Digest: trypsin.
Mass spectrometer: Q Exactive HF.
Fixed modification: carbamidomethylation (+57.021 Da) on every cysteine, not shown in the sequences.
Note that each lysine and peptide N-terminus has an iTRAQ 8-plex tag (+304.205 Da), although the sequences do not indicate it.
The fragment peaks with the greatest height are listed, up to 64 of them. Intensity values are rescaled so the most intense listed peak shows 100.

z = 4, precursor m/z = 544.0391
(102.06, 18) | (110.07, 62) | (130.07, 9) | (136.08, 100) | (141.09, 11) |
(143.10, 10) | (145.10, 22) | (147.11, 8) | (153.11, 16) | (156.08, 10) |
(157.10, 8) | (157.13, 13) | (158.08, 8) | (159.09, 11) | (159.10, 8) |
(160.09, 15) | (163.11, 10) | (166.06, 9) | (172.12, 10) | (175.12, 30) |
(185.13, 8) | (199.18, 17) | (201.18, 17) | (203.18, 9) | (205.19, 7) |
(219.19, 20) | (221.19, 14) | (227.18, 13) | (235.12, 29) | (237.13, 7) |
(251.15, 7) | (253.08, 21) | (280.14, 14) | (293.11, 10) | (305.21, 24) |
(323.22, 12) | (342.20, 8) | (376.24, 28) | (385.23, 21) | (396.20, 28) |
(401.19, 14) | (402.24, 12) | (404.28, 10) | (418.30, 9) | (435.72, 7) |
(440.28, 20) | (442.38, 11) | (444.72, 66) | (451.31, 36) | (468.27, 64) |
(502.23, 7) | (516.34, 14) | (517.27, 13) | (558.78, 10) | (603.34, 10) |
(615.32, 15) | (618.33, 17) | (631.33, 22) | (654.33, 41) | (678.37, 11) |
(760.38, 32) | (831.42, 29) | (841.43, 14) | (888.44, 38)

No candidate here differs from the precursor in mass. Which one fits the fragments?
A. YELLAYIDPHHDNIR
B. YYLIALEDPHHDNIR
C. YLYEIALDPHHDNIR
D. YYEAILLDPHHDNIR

Pick D, YYEAILLDPHHDNIR. Matched b and y ions per candidate: 10 for A, 10 for B, 10 for C and 14 for D.

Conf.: secure, 99%
Fragment annotation:
- 102.06: imm(E)
- 110.07: imm(H)
- 136.08: imm(Y)
- 157.13: int(AI-CO)
- 175.12: y1+
- 185.13: int(AI)
- 199.18: int(IL-CO)
- 227.18: int(IL)
- 235.12: int(PH)
- 293.11: int(YE)
- 305.21: intact tag
- 342.20: int(LLD)
- 396.20: y6++
- 402.24: y3+
- 435.72: y7-H2O++
- 440.28: a1+
- 444.72: y7++
- 468.27: b1+
- 502.23: y8++
- 517.27: y4+
- 558.78: y9++
- 603.34: a2+
- 615.32: y10++
- 631.33: b2+
- 654.33: y5+
- 760.38: b3+
- 831.42: b4+
- 888.44: y7+